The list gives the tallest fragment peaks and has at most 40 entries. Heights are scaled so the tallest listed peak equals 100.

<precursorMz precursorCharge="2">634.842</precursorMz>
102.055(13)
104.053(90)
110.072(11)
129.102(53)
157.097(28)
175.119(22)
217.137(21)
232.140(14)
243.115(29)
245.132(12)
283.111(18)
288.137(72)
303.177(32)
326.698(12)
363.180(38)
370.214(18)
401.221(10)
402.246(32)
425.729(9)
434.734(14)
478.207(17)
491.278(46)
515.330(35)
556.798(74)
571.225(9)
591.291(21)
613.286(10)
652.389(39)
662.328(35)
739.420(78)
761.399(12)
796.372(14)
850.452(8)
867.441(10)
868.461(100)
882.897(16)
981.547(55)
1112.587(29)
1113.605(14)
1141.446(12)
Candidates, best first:
#1 GVMLESHLVAGR - 0.99
Modifications: none
Explained intensity: 79%
Bonds covered: 10 of 11
Organism: Paracoccus denitrificans
Interpreted peaks: {"E immonium": 102.055, "M immonium": 104.053, "H immonium": 110.072, "a2": 129.102, "b2": 157.097, "y1": 175.119, "ML-CO internal": 217.137, "y2": 232.140, "ML internal": 245.132, "b3": 288.137, "y3": 303.177, "y6^2": 326.698, "y7^2": 370.214, "b4": 401.221, "y4": 402.246, "y8-H2O^2": 425.729, "y8^2": 434.734, "y9^2": 491.278, "y5": 515.330, "y10^2": 556.798, "y6": 652.389, "y7": 739.420, "y8-H2O": 850.452, "b8": 867.441, "y8": 868.461, "y9": 981.547, "y10": 1112.587}

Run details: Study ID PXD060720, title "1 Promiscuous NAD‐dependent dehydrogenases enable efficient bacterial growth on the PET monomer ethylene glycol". This one is from Paracoccus denitrificans SD1. Experimental condition: material: cells. Peptides were produced with trypsin as the protease. The spectra come from Orbitrap Exploris 480, and fragmentation was by HCD.